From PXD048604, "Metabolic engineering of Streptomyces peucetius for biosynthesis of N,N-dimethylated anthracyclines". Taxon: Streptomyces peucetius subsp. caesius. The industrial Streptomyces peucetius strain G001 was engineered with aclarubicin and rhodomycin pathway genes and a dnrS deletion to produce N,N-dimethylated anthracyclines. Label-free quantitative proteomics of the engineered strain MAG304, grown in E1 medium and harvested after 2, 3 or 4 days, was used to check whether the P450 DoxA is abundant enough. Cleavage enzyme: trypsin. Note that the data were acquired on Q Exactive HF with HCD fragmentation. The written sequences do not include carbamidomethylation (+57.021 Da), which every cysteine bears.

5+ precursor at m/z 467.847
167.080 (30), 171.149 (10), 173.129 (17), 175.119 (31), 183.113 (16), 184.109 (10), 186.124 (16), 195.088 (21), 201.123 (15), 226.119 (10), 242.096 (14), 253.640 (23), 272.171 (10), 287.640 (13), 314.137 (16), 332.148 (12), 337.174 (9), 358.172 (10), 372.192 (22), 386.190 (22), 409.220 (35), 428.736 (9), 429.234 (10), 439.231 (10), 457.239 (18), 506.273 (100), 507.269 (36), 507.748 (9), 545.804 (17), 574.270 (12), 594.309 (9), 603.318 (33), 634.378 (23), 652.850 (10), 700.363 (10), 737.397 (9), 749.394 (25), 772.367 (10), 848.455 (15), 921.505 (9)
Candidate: QMVVHGHIEVN(deam)GGKVDKPSFR
P(correct): 90%
Lower-ranked matches: -
Modified residues: deamidation on N11
Matched intensity: 55%
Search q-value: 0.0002
Protein: Small ribosomal subunit protein uS4 (rpsD, A0ABY6I291)
Species: Streptomyces peucetius
Order taken from the database: Q1-E9, G12-K14, D16-K17, S19-F20
What each peak is:
175.119,y_1
186.124,internal GK
195.088,internal HG
242.096,b_2-H2O
253.640,y_4²⁺
332.148,internal HGH
358.172,internal N(deam)GGK
386.190,b_7-H2O²⁺
409.220,y_3
506.273,y_4
507.748,b_9-NH3²⁺
545.804,y_10²⁺
594.309,y_11-H2O²⁺
603.318,y_11²⁺
652.850,y_12²⁺
749.394,y_6
848.455,y_7